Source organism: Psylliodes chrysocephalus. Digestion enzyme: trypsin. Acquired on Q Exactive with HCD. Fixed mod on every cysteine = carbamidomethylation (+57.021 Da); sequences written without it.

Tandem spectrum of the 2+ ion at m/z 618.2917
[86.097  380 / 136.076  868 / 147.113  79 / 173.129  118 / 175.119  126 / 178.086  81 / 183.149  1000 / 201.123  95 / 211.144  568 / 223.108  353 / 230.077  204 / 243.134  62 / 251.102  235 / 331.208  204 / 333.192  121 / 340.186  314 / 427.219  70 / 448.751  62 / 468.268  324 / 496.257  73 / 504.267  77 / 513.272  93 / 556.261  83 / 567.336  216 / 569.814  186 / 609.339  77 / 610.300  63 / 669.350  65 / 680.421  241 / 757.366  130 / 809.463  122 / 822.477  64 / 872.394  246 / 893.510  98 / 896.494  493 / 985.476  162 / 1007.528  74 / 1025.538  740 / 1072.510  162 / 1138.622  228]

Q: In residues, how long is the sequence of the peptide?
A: Residue count: 9.

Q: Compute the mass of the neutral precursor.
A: Take the m/z, subtract 1.00728, multiply what remains by 2, and you get 1234.569 Da.

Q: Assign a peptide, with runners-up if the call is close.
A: YSIDFNYWK (near certain, 99%)

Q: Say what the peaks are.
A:
| m/z | ion |
|---|---|
| 147.11 | y1+ |
| 333.19 | y2+ |
| 496.26 | y3+ |
| 610.30 | y4+ |
| 757.37 | y5+ |
| 872.39 | y6+ |
| 985.48 | y7+ |
| 1072.51 | y8+ |
| 251.10 | b2+ |
| 223.11 | a2+ |
| 86.10 | immonium L/I |
| 136.08 | immonium Y |

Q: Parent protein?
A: lysozyme (PSYICH_LOCUS11815, A0A9P0D9C3), residues 51 to 59.

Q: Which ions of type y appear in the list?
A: y1, y2, y3, y4, y5, y6, y7 and y8.

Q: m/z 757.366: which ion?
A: Ion y5+ is the peak at m/z 757.366: the last 5 residues (FNYWK), charge 1+.